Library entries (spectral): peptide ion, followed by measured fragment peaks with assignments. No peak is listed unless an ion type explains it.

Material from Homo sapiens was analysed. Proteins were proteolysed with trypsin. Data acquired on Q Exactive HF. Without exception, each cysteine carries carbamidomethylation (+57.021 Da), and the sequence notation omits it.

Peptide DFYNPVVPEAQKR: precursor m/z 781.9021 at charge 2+
136.076   546 [Y immonium]
169.133   77 [int PV-CO]
175.119   76 [y1]
197.128   187 [int PV]
235.108   387 [a2]
263.103   366 [b2]
278.112   156 [int YN]
296.196   54 [int PVV]
364.704   47 [y6(2+)]
426.162   80 [b3]
502.309   60 [y4]
512.302   67 [y9(2+)]
540.208   38 [b4]
711.383   55 [y6-NH3]
728.405   999 [y6]
827.471   251 [y7]
926.544   79 [y8]
1023.592   753 [y9]
Confidence: 99%

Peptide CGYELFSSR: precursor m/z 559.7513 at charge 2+
120.081   139 [F immonium]
133.043   483 [a1]
136.075   768 [Y immonium]
175.119   249 [y1]
190.065   134 [a2]
218.060   999 [b2]
293.111   181 [int YE]
349.183   140 [y3]
381.123   585 [b3]
496.253   563 [y4]
609.340   767 [y5]
720.370   167 [y6-H2O]
738.377   819 [y6]
901.439   419 [y7]
958.465   389 [y8]
Confidence: 99%

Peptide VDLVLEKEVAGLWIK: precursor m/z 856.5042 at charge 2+
129.102   356 [y1-H2O]
130.086   91 [y1-NH3]
147.113   251 [y1]
159.092   540 [W immonium]
213.159   102 [int LV]
215.102   109 [b2]
260.197   139 [y2]
328.186   999 [b3]
427.253   112 [b4]
446.274   101 [y3]
616.383   88 [y5]
687.415   119 [y6]
786.480   70 [y7]
915.526   129 [y8]
1043.615   146 [y9]
1153.626   81 [b11]
1172.657   323 [y10]
1266.718   76 [b12]
1285.734   373 [y11]
Confidence: 99%

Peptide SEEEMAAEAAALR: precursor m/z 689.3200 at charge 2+
175.120   280 [y1]
189.088   277 [a2]
217.082   856 [b2]
259.092   385 [int EE]
288.204   279 [y2]
346.124   255 [b3]
430.276   188 [y4]
501.311   226 [y5]
630.353   263 [y6]
701.396   394 [y7]
772.427   999 [y8]
903.458   251 [y9]
1032.518   227 [y10]
1161.553   217 [y11]
Confidence: 99%

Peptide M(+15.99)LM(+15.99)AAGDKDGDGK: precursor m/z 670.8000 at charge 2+
129.102   421 [y1-H2O]
204.134   779 [y2]
233.132   999 [a2]
261.126   350 [b2]
344.164   425 [b3-CH4SO]
376.185   270 [y4]
408.161   233 [b3]
491.216   285 [y5]
791.352   884 [y8]
862.387   308 [y9]
933.426   768 [y10]
1016.470   250 [y11-CH4SO]
1080.469   223 [y11]
Confidence: 90%